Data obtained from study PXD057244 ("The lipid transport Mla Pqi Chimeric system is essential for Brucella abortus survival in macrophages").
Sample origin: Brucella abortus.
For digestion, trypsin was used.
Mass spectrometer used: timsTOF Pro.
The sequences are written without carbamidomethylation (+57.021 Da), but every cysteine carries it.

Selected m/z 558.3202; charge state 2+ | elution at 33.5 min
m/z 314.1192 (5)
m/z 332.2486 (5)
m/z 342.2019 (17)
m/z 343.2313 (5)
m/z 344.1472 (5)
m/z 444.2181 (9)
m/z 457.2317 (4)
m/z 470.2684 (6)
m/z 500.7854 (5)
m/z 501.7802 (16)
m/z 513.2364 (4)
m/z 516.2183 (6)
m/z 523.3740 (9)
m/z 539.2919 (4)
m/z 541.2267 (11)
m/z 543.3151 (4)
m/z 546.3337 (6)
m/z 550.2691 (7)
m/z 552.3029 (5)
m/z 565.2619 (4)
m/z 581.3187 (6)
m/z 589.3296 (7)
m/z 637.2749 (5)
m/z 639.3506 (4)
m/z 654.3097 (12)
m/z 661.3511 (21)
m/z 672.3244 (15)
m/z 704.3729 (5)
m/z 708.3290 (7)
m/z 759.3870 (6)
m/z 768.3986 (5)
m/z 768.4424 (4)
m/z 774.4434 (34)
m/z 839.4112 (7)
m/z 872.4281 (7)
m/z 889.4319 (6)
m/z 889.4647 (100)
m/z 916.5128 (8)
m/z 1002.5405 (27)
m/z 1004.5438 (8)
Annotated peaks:
y5 546.3337
y6 661.3511
y7 774.4434
y8 889.4647
y9 1002.5405
y9^2 501.7802
b3 342.2019
y8-NH3 872.4281
b5-H2O 552.3029
DID internal 344.1472
LDID internal 457.2317
Likeliest peptide: LLDIDNTIAK, firm
Elemental formula: C49H86N12O17
Calculated mass: 1114.6234 Da
Precursor mass error: +2.2 ppm
Bond coverage: 5 of 9
Taxon: Brucella abortus
Measured neutral mass: 1114.626 Da